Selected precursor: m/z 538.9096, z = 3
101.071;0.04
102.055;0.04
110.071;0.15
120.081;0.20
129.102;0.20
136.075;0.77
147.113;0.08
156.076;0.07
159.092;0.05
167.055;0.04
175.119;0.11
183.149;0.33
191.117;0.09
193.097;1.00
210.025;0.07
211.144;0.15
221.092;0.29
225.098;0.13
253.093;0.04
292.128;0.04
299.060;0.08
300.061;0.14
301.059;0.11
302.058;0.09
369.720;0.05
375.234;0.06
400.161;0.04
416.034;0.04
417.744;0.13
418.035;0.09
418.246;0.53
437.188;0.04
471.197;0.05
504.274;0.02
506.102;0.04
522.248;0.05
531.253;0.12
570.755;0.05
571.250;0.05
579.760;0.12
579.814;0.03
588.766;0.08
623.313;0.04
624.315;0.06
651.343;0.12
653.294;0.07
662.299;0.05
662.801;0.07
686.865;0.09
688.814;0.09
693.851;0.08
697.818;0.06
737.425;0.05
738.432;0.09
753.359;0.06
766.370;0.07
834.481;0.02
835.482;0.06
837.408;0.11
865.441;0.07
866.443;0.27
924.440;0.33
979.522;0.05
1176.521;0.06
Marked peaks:
102.055  E immonium
110.071  H immonium
120.081  F immonium
136.075  Y immonium
175.119  y_1+
193.097  a_2+
221.092  b_2+
225.098  HS internal
253.093  N(deam)H internal
292.128  b_3+
375.234  y_3+
400.161  FN(deam)H internal
471.197  AFN(deam)H internal
504.274  y_4+
522.248  y_9-H2O++
531.253  y_9++
579.760  y_10-H2O++
588.766  y_10++
651.343  y_5+
653.294  y_11-H2O++
662.299  y_11++
662.801  y_11++ isotope
688.814  y_12-H2O++
697.818  y_12++
766.370  y_6+
837.408  y_7+
924.440  y_8+
1176.521  y_10+
Best candidate: GYAFN(deam)HSADFETVR
Probability correct: 0.99
Modifications: deamidation on N5
Elemental formula: C72H99N19O24
Matched intensity: 55%
Order taken from the database: G1-Y2, T12-V13

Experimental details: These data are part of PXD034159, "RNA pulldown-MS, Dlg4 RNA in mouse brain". The sample under study is from Mus musculus. Conditions of this sample: material: brain lysate; extract: RNA pulldown eluate (biotin elution). Proteolysis was carried out with trypsin. Acquisition was done on Q Exactive HF.